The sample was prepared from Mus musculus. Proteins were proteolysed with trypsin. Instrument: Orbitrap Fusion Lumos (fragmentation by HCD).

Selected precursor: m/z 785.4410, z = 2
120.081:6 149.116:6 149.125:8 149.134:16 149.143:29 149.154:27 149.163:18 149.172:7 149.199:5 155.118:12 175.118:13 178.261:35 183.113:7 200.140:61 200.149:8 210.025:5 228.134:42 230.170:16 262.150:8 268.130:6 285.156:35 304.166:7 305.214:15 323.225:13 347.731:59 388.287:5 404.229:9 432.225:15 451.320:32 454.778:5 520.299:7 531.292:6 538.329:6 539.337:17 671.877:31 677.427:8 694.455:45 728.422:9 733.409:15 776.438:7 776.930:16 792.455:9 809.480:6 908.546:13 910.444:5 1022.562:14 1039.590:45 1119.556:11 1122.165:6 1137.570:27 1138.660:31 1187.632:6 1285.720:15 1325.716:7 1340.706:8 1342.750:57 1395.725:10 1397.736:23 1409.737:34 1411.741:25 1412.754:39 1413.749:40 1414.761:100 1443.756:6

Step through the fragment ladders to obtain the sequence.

Precursor m/z 785.4410 at 2+ works out to 1568.867 Da neutral mass.

From a start of water plus a proton (19.018), the y ions read from the C-terminal end:
y1 451.320: +432.302 = K(+304.21)
y3 694.455: +243.135 = possibly R + S
y4 809.480: +115.025 = D
y5 908.546: +99.066 = V
y6 1039.590: +131.044 = M
y7 1138.660: +99.070 = V
y8 1285.720: +147.060 = F
y9 1342.750: +57.030 = G
From the final y ion to the full peptide (MH+): 227.12 = possibly A + R, or L/I + N, or Q + V

b series read N-terminus first; origin at a proton (1.007):
b2 228.134: +227.127 = possibly A + R, or L/I + N, or Q + V
b3 285.156: +57.022 = G
b4 432.225: +147.069 = F
b5 531.292: +99.067 = V
b? 1119.556: +588.264 = residues not identified by this step
How far from the last b ion to MH+ minus water? 432.31 = K(+304.21)

What the steps support is [gap 227.127]GFVMVD[gap 243.135]K(tmtpro); they leave the rest open.

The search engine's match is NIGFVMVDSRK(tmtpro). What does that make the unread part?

NI weighs 227.127, for the gap of 227.127.
SR weighs 243.133, for the gap of 243.135.
Calculated mass 1568.867 Da; observed 1568.867 Da.

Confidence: firm
Annotation: immonium F = 120.081; a_2 = 200.140; b_2 = 228.134; b_3-NH3 = 268.130; b_3 = 285.156; int GFV = 304.166; cleaved tag = 305.214; a_4 = 404.229; b_4 = 432.225; y_1 = 451.320; y_5^2 = 454.778; y_6^2 = 520.299; b_5 = 531.292; y_9^2 = 671.877; y_3-NH3 = 677.427; y_3 = 694.455; y_10^2 = 728.422; precursor-H2O^2 = 776.438; precursor-NH3^2 = 776.930; y_4-NH3 = 792.455; y_4 = 809.480; y_5 = 908.546; y_6-NH3 = 1022.562; y_6 = 1039.590; b_10 = 1119.556; y_7 = 1138.660; y_8 = 1285.720; y_9-NH3 = 1325.716; y_9 = 1342.750